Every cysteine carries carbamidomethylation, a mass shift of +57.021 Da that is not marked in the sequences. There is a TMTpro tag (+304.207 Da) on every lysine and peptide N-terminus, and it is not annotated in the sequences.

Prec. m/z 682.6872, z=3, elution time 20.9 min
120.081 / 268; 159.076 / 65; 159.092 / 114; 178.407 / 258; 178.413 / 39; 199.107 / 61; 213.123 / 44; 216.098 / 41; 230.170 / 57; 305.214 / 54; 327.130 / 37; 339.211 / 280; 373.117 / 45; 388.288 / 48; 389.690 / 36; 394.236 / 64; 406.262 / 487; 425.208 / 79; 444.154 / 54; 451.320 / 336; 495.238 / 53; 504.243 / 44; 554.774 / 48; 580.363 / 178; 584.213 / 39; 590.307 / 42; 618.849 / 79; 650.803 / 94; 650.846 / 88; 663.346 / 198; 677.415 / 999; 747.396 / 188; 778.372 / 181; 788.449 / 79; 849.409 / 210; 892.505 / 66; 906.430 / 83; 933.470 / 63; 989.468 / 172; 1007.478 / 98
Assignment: TPCN[+0.9840]AGTFSQPEK
Est. probability: 99%
Modified residues: deamidation on N4 | Chemical formula: C76[13C]14H142N18[15N]4O29S | Theoretical neutral mass: 2045.0385 Da | Precursor error: +0.6 ppm | Bond coverage: 10 of 12 | Protein: Mitotic checkpoint protein BUB3 (BUB3, O43684) | Residues: 127-139 | Residues whose order the peaks leave open: P2-C3, S9-Q10
Peak annotations:
120.081 / 268 [imm. F]; 159.076 / 65 [internal GT]; 159.092 / 114 [none]; 178.407 / 258 [none]; 178.413 / 39 [none]; 199.107 / 61 [none]; 213.123 / 44 [none]; 216.098 / 41 [internal SQ]; 230.170 / 57 [none]; 305.214 / 54 [tag ion]; 327.130 / 37 [none]; 339.211 / 280 [y3++]; 373.117 / 45 [internal PCN[+0.9840]]; 388.288 / 48 [none]; 389.690 / 36 [none]; 394.236 / 64 [y4-H2O++]; 406.262 / 487 [b1+]; 425.208 / 79 [none]; 444.154 / 54 [internal PCN[+0.9840]A]; 451.320 / 336 [y1+]; 495.238 / 53 [none]; 504.243 / 44 [none]; 554.774 / 48 [none]; 580.363 / 178 [y2+]; 584.213 / 39 [none]; 590.307 / 42 [none]; 618.849 / 79 [none]; 650.803 / 94 [none]; 650.846 / 88 [none]; 663.346 / 198 [b3+]; 677.415 / 999 [y3+]; 747.396 / 188 [none]; 778.372 / 181 [b4+]; 788.449 / 79 [y4-NH3+]; 849.409 / 210 [b5+]; 892.505 / 66 [y5+]; 906.430 / 83 [b6+]; 933.470 / 63 [none]; 989.468 / 172 [b7-H2O+]; 1007.478 / 98 [b7+]

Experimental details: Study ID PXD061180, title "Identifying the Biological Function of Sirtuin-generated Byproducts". The sample comes from Homo sapiens. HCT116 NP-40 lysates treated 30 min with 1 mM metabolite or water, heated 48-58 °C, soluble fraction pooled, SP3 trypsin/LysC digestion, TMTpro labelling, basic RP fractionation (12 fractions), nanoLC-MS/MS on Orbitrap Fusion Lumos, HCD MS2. Sample conditions: strain: HCT116; material: cell lysate; extract: soluble fraction after 48-58 °C heat gradient; multiplexed treatments: water control, O-acetyl-ADP-ribose, ADP-ribose, nicotinamide, NAD, AMP (1 mM each). Digestion of the proteins employed trypsin. Instrument: Orbitrap Fusion Lumos (fragmentation by HCD).